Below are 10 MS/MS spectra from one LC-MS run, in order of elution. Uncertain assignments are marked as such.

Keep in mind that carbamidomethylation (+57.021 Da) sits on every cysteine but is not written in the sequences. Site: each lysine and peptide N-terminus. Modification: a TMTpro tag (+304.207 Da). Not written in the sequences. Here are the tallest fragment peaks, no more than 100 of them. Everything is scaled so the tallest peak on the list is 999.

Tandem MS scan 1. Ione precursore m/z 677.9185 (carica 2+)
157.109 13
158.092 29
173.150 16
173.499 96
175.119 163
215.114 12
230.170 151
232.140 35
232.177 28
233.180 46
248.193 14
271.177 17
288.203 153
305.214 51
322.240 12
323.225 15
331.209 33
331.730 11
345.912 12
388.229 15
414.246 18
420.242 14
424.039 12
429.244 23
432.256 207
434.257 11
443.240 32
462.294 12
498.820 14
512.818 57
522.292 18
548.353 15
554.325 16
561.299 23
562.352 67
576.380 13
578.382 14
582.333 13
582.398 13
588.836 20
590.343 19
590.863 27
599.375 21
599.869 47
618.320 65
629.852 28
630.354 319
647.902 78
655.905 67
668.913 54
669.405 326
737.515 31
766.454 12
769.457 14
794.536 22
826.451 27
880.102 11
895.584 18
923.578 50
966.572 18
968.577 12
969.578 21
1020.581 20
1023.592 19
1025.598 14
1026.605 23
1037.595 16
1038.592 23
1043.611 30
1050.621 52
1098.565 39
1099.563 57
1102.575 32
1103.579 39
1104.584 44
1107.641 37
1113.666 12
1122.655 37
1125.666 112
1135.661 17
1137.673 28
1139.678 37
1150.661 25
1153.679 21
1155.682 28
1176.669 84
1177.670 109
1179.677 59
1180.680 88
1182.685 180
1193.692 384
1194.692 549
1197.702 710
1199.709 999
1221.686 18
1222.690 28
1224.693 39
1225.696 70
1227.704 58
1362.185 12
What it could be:
1. KGETVGR: 85%
2. other: 15%
Modified residues: only the fixed ones; Monoisotopic mass: 1353.8225 Da; Intensity explained: 19%; Backbone bonds with an ion: 6 of 6
Fragment assignments: y1-18 = 157.109, y1-17 = 158.092, y1 = 175.119, y2-17 = 215.114, y2 = 232.140, intact tag = 305.214, y3 = 331.209, y4-18 = 414.246, y4 = 432.256, b4^2 = 512.818, y5 = 561.299, b5^2 = 562.352, b6^2 = 590.863, y6 = 618.320, precursor-18^2 = 668.913, precursor-17^2 = 669.405, b1 = 737.515, b2 = 794.536, a3 = 895.584, b3 = 923.578

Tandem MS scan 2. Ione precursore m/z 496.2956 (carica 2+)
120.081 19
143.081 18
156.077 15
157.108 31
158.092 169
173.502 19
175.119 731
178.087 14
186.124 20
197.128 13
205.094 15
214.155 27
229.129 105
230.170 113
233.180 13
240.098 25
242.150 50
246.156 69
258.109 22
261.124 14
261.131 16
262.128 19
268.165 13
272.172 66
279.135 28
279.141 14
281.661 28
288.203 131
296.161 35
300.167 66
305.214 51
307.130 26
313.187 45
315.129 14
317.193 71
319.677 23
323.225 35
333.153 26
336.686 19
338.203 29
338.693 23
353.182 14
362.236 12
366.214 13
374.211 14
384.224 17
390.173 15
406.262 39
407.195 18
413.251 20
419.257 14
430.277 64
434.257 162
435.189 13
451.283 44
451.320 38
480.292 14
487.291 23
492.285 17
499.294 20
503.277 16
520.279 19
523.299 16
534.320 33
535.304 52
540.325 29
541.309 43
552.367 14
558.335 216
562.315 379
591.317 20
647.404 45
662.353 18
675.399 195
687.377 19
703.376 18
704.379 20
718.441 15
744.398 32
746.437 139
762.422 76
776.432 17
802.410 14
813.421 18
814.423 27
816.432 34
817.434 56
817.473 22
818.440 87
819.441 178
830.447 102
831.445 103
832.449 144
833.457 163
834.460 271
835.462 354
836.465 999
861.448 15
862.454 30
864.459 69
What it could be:
1. EAGLAAR: 90%
Modified residues: only the fixed ones; Monoisotopic mass: 990.5783 Da; Intensity explained: 40%; Backbone bonds with an ion: 5 of 6
Fragment assignments: y1-18 = 157.108, y1-17 = 158.092, y1 = 175.119, y2-17 = 229.129, internal-AGL = 242.150, y2 = 246.156, y3-17 = 300.167, intact tag = 305.214, internal-AGLA = 313.187, y3 = 317.193, a1 = 406.262, y4-17 = 413.251, y4 = 430.277, b1 = 434.257, a3 = 534.320, y6-17 = 541.309, y6 = 558.335, b3 = 562.315, a4 = 647.404, b4 = 675.399, a5 = 718.441, b5 = 746.437, b6 = 817.473

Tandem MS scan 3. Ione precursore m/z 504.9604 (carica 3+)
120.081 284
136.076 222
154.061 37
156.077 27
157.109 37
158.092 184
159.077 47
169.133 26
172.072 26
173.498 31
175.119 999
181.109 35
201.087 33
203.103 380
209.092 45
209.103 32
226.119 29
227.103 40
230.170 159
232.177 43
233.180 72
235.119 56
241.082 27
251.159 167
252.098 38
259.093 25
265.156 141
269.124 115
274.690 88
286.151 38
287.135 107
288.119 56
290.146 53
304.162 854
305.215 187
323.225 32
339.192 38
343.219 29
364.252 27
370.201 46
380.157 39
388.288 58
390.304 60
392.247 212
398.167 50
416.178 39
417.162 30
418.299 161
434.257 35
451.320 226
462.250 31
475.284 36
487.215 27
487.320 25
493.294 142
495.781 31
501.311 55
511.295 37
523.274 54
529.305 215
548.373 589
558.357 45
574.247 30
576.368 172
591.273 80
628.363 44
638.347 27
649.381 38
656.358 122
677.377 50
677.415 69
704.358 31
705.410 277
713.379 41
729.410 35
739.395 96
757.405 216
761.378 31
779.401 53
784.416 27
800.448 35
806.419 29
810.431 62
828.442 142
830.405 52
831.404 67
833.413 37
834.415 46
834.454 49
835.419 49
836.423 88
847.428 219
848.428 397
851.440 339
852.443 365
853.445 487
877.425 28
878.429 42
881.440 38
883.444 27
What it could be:
1. STYTAHPK: 95%
Modified residues: only the fixed ones; Monoisotopic mass: 1511.8593 Da; Intensity explained: 23%; Backbone bonds with an ion: 7 of 7
Fragment assignments: Imm-Y = 136.076, y2^2 = 274.690, intact tag = 305.215, y3^2 = 343.219, a1 = 364.252, b1 = 392.247, y1 = 451.320, b2-18 = 475.284, b2 = 493.294, y2 = 548.373, a3 = 628.363, b3-18 = 638.347, b3 = 656.358, a4 = 729.410, b4-18 = 739.395, b4 = 757.405, a5 = 800.448, b5-18 = 810.431, b5 = 828.442

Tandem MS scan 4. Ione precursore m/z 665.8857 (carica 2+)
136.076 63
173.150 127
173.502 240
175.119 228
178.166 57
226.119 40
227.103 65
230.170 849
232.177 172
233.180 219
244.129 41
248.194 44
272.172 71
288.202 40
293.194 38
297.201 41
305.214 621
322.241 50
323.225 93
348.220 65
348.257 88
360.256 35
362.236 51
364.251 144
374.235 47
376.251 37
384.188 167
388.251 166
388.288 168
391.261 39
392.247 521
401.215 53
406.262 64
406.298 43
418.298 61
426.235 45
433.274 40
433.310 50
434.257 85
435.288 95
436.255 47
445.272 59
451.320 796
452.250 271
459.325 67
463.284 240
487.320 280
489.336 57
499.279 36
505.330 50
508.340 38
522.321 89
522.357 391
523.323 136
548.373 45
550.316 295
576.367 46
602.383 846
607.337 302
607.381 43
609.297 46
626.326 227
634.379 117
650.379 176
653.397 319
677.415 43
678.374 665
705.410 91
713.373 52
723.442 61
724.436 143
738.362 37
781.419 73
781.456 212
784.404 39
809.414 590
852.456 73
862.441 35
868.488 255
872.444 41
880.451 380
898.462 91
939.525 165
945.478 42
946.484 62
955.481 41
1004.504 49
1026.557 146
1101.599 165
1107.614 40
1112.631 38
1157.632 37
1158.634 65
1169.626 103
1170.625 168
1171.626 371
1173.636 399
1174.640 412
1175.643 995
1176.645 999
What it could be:
1. SNTAMAK: 60%
2. other: 40%
Fragment assignments: intact tag = 305.214, a1 = 364.251, b1 = 392.247, y1-18 = 433.310, y1 = 451.320, y2-17 = 505.330, y2 = 522.357, b3 = 607.337, a4 = 650.379, y3 = 653.397, b4 = 678.374, y4 = 724.436, a5 = 781.419, b5 = 809.414, a6 = 852.456, b6-18 = 862.441, b6 = 880.451, y6 = 939.525

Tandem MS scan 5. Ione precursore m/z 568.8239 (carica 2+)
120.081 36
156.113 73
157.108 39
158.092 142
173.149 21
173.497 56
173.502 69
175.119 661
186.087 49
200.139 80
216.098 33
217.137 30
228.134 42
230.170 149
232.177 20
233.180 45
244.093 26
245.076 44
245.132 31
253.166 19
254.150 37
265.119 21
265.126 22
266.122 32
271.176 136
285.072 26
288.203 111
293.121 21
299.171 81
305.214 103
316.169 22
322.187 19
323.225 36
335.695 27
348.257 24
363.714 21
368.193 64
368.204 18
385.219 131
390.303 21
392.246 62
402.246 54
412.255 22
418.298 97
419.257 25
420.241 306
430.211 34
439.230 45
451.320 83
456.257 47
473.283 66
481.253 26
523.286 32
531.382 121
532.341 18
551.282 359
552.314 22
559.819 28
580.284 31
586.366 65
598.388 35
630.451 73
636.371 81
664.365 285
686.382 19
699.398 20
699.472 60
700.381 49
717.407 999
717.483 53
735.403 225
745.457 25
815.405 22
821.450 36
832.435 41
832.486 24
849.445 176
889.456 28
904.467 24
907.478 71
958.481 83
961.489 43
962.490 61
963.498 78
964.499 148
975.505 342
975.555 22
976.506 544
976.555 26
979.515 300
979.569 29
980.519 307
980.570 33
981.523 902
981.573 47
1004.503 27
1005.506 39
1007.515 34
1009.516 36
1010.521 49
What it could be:
1. DLMANIR: 35%
2. DMLANIR: 30%
3. other: 35%
The order of two neighbouring residues is in doubt.
Fragment assignments (top candidate): y1-18 = 157.108, y1-17 = 158.092, y1 = 175.119, y2-17 = 271.176, y2 = 288.203, internal-ANI = 299.171, intact tag = 305.214, internal-LMA = 316.169, y3-17 = 385.219, a1 = 392.246, y3 = 402.246, b1 = 420.241, internal-LMAN = 430.211, y4-17 = 456.257, y4 = 473.283, precursor-18^2 = 559.819, a3 = 636.371, b3 = 664.365, y6-17 = 700.381, y6 = 717.407, b4 = 735.403, a5 = 821.450, b5 = 849.445

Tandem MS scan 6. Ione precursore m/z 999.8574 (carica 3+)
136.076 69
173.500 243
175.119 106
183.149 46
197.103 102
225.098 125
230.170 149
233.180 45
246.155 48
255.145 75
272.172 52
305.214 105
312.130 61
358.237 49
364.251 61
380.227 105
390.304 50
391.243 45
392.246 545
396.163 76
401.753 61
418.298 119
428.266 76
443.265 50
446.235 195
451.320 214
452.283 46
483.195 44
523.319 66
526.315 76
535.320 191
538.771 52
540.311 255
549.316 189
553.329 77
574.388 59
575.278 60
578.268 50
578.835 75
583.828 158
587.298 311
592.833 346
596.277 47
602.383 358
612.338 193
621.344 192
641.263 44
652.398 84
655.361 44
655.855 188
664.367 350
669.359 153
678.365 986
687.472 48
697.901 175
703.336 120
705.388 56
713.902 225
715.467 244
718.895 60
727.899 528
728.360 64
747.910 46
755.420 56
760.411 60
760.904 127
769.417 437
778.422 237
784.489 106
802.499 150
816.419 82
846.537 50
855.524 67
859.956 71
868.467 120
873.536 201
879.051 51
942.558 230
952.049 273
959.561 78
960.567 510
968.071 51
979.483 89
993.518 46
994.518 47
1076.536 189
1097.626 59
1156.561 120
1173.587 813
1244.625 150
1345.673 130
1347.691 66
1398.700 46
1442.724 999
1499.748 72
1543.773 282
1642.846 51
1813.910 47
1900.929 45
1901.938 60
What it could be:
1. SPLLSASHSGNVTPTAPPYLQESSPR: 99%
Modified residues: only the fixed ones; Monoisotopic mass: 2996.5528 Da; Intensity explained: 72%; Backbone bonds with an ion: 23 of 25
Fragment assignments: Imm-Y = 136.076, y1 = 175.119, internal-SH-28 = 197.103, internal-SH = 225.098, y2-17 = 255.145, y2 = 272.172, intact tag = 305.214, internal-SHS = 312.130, a1 = 364.251, b1 = 392.246, internal-HSGN = 396.163, y4 = 446.235, y9^2 = 538.771, b8-18^2 = 540.311, b8^2 = 549.316, a3 = 574.388, y5 = 575.278, b9-18^2 = 583.828, y10^2 = 587.298, b9^2 = 592.833, b3 = 602.383, b10-18^2 = 612.338, b10^2 = 621.344, b11-18^2 = 669.359, b11^2 = 678.365, a4 = 687.472, y6 = 703.336, b4 = 715.467, b12-18^2 = 718.895, b12^2 = 727.899, internal-PPYLQE = 728.360, b13-18^2 = 769.417, b13^2 = 778.422, b5-18 = 784.489, b5 = 802.499, y7 = 816.419, b6-18 = 855.524, b15-18^2 = 868.467, b6 = 873.536, b7-18 = 942.558, b7 = 960.567, y8 = 979.483, y9 = 1076.536, b8 = 1097.626, y10-17 = 1156.561, y10 = 1173.587, y11 = 1244.625, y12 = 1345.673, y13 = 1442.724, y14 = 1543.773, y15 = 1642.846, y17 = 1813.910, y18 = 1900.929, y18 iso1 = 1901.938

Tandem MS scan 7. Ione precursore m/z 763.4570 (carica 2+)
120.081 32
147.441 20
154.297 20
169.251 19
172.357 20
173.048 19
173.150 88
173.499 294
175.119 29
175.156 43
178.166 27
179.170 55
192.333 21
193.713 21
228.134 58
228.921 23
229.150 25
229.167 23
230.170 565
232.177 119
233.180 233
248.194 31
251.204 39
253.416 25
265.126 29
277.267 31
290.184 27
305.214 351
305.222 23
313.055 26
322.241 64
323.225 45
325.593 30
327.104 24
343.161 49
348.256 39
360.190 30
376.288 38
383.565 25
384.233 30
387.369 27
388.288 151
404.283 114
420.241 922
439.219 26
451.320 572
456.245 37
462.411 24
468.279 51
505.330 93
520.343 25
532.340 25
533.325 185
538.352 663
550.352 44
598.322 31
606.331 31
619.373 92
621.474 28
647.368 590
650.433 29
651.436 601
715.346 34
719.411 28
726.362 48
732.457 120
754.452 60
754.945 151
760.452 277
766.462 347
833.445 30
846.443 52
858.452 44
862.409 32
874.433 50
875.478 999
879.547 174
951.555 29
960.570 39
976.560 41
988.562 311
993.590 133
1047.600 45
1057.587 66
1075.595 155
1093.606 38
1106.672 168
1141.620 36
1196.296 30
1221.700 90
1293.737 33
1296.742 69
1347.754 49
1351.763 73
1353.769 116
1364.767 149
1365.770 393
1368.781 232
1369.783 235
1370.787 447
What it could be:
1. DINIDVTK: 40%
2. other: 60%
Fragment assignments: internal-IN = 228.134, intact tag = 305.214, internal-NID = 343.161, b1 = 420.241, y1 = 451.320, internal-INID = 456.245, a2 = 505.330, b2 = 533.325, a3 = 619.373, b3 = 647.368, y3 = 651.436, a4 = 732.457, precursor-18^2 = 754.452, precursor-17^2 = 754.945, b4 = 760.452, y4 = 766.462, b5-17 = 858.452, b5 = 875.478, y5 = 879.547, y6-17 = 976.560, y6 = 993.590, a7 = 1047.600, b7-18 = 1057.587, b7 = 1075.595, y7 = 1106.672

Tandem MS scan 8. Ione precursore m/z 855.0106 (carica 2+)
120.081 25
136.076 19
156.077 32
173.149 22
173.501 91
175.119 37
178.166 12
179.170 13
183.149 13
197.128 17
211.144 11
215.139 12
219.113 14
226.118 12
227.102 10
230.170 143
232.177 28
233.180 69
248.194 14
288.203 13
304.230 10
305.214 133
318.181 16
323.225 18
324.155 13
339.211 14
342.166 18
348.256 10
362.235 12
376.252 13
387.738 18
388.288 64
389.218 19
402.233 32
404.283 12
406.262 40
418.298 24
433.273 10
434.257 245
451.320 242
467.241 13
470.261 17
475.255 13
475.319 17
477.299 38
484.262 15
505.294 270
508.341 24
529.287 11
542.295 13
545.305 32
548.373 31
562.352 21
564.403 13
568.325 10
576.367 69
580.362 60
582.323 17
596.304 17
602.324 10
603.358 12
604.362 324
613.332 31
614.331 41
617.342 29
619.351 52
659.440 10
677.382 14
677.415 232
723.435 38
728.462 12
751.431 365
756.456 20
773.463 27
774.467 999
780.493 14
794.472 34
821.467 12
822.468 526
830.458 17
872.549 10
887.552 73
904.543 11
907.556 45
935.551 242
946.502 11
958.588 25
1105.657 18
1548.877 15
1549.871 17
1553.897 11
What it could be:
1. EAVFALPPEK: 99%
Modified residues: only the fixed ones; Monoisotopic mass: 1708.0057 Da; Intensity explained: 75%; Backbone bonds with an ion: 9 of 9
Fragment assignments: Imm-F = 120.081, internal-LP-28 = 183.149, internal-LP = 211.144, internal-FA = 219.113, internal-PE = 227.102, intact tag = 305.214, internal-AVF = 318.181, internal-PPE = 324.155, internal-AVFA = 389.218, a1 = 406.262, b1 = 434.257, y1 = 451.320, a2 = 477.299, b2 = 505.294, y2-18 = 562.352, a3 = 576.367, y2 = 580.362, b3 = 604.362, y3 = 677.415, a4 = 723.435, b4 = 751.431, y4-18 = 756.456, y4 = 774.467, a5 = 794.472, b5 = 822.468, y5 = 887.552, a6 = 907.556, b6 = 935.551, y6 = 958.588, y7 = 1105.657

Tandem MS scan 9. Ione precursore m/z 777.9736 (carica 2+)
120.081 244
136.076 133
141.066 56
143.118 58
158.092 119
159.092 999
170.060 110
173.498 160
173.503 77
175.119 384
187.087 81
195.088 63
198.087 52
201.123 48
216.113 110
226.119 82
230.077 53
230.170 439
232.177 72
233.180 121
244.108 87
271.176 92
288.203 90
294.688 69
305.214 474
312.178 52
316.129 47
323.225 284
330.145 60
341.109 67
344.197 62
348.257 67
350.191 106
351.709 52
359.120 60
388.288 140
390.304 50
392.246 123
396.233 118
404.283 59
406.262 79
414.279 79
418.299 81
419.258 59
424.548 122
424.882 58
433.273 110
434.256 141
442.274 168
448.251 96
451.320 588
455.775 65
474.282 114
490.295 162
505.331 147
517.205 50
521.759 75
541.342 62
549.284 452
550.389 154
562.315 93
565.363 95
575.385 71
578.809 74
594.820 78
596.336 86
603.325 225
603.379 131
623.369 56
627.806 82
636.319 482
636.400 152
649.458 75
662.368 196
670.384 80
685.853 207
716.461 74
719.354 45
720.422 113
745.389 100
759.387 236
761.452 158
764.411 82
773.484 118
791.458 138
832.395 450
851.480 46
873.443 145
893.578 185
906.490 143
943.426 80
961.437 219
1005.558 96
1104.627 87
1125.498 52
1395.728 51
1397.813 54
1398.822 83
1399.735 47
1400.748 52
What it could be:
1. EDLPFVVK: 80%
2. other: 20%
Fragment assignments: Imm-F = 120.081, intact tag = 305.214, a1 = 406.262, b1 = 434.256, y1 = 451.320, b2 = 549.284, y2 = 550.389, y3 = 649.458, b3 = 662.368, y5 = 893.578, b5 = 906.490, b6 = 1005.558, b7 = 1104.627

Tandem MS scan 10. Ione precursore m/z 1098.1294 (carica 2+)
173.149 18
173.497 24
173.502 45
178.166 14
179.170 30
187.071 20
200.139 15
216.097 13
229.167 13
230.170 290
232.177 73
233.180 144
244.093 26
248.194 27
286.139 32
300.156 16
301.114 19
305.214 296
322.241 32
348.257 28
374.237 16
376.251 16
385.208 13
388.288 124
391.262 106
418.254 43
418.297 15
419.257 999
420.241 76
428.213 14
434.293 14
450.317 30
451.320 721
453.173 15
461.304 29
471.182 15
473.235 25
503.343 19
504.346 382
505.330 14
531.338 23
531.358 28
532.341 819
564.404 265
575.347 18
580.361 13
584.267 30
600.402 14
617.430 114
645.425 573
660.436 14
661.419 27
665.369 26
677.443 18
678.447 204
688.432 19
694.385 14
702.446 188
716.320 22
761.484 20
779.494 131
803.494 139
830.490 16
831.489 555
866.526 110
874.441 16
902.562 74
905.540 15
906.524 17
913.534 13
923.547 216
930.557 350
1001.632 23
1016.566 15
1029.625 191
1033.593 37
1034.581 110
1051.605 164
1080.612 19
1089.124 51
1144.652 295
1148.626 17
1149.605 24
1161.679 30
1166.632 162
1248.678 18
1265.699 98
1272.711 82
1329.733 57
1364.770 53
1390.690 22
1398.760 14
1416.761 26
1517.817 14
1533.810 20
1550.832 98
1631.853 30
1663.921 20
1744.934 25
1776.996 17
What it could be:
1. NLLAQESVEQTNLK: 35%
2. NLLAQESVETQNLK: 15%
3. other: 50%
The order of two neighbouring residues is in doubt.
Fragment assignments (top candidate): internal-TN = 216.097, intact tag = 305.214, a1 = 391.262, b1 = 419.257, y1-17 = 434.293, y1 = 451.320, a2 = 504.346, b2 = 532.341, y2 = 564.404, a3 = 617.430, b3 = 645.425, y3-18 = 660.436, y3-17 = 661.419, y3 = 678.447, y4-18 = 761.484, y4 = 779.494, precursor-18^2 = 1089.124, b10-18 = 1398.760, b10 = 1416.761, b11 = 1517.817, y11-17 = 1533.810, y11 = 1550.832, b12 = 1631.853, y12 = 1663.921, b13 = 1744.934, y13 = 1776.996

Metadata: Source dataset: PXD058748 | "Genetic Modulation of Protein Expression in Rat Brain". Taxonomy: Rattus norvegicus. The sample: material: whole brain. Proteins were proteolysed with trypsin. The spectra come from Orbitrap Fusion, and fragmentation was by HCD.